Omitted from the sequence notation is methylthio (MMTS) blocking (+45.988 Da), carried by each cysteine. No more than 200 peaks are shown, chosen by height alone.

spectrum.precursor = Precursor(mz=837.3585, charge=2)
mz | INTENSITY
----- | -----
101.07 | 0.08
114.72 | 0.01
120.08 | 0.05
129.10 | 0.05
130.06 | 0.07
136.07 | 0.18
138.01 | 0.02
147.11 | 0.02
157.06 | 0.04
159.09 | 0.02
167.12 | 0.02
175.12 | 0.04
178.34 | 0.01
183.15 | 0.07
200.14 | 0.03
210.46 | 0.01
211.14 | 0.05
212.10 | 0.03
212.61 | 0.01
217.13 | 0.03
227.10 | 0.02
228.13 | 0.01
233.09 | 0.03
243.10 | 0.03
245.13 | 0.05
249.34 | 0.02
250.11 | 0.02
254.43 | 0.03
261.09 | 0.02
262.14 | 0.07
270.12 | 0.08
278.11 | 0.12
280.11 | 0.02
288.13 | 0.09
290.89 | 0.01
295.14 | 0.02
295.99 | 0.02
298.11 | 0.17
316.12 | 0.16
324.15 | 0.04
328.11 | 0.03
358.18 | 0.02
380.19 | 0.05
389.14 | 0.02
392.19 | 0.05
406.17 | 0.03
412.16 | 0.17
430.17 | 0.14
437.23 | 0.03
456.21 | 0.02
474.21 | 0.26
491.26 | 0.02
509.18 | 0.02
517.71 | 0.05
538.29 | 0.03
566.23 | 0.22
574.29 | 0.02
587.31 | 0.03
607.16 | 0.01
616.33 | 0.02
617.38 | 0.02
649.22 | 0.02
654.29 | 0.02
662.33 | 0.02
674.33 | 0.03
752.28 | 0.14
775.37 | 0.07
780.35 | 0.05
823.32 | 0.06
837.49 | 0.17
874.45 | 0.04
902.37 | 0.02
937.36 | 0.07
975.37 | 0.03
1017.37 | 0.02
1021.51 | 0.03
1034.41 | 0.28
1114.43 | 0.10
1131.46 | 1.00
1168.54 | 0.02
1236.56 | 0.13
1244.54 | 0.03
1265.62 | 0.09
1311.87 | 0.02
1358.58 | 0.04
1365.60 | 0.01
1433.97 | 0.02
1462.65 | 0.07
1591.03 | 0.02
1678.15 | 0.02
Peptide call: EWNLPPNAPACMER, 99%
Modified residues: only the fixed ones
Chemical formula: C71H108N20O21S3
Theoretical neutral mass: 1672.7160 Da
Explained intensity: 53%
Backbone bonds with an ion: 8 of 13
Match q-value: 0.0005
Protein match: Methylosome protein WDR77 (Wdr77, Q99J09)
Location: 16-29
Taxon: Mus musculus
Precursor neutral mass: 1672.702 Da
Order not shown by the fragments: E1-W2, P9-E13
Ion assignments: 159.09 is Imm-W | 175.12 is y(1) | 183.15 is int. LP-CO | 200.14 is int. NL-CO | 211.14 is int. LP | 212.10 is int. PN | 228.13 is int. NL | 261.09 is int. ME | 288.13 is a(2) | 298.11 is b(2)-H2O | 316.12 is b(2) | 380.19 is int. PPNA | 412.16 is y(7)^2 | 430.17 is b(3) | 517.71 is y(9)^2 | 566.23 is y(10)^2 | 752.28 is y(6) | 823.32 is y(7) | 937.36 is y(8) | 1017.37 is y(9)-NH3 | 1034.41 is y(9) | 1114.43 is y(10)-NH3 | 1131.46 is y(10) | 1244.54 is y(11) | 1358.58 is y(12)
Looks chimeric with: YNQPFFVTSLPDDK/2 at m/z 835.90, with 147.11 is y(1) | 262.14 is y(2) | 278.11 is b(2) | 406.17 is b(3) | 474.21 is y(4) | 674.33 is y(6) | 775.37 is y(7) | 1021.51 is y(9)

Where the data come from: The material is from Mus musculus. The study asks whether CacyBP/SIP interacts with ribosomal proteins and affects ribosome function. FLAG-tagged CacyBP/SIP, or empty FLAG vector as control, was expressed in mouse neuroblastoma NB2a cells, immunoprecipitated with anti-FLAG resin, and co-purifying proteins were identified by mass spectrometry. Conditions of this sample: strain: NB2a neuroblastoma cell line; material: cell lysate. The protease here was trypsin.